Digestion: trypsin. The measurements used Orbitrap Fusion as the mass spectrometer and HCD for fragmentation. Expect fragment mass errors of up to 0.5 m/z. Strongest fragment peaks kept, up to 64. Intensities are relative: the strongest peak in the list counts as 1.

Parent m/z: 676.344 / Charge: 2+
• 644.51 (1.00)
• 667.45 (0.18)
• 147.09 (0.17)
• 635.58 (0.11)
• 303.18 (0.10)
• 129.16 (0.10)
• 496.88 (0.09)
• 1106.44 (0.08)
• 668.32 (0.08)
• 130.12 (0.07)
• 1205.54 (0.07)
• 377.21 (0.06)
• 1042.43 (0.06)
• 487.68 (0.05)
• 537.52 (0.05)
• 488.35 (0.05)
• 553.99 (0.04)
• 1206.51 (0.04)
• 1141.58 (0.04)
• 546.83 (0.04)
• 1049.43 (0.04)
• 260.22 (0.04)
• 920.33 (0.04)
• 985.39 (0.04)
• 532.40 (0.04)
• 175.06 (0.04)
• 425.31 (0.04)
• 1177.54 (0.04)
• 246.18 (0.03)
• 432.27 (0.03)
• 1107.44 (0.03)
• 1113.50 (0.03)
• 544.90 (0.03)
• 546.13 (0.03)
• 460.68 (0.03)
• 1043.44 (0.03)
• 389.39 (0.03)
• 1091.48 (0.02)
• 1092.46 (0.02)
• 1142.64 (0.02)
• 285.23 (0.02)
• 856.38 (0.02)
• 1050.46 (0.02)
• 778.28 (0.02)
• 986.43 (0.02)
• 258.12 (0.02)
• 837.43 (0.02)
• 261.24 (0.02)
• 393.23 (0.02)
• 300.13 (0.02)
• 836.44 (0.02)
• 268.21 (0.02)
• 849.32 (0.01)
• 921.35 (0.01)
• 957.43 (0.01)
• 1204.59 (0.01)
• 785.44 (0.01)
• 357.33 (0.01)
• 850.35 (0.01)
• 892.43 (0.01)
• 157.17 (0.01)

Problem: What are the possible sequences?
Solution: QRFQAM(ox)AAEGVK
Estimated probability: 95%
Lower-ranked matches: -

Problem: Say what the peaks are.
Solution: y1-H2O at 129.16, y1 at 147.09, y2 at 246.18, y3 at 303.18, a4 at 532.40, precursor-H2O++ at 667.45, b6 at 778.28, b7 at 849.32, b10 at 1106.44, b10 isotope at 1107.44, a11 at 1177.54

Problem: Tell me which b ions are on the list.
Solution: b6, b7 and b10.

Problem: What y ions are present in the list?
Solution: y1, y2 and y3.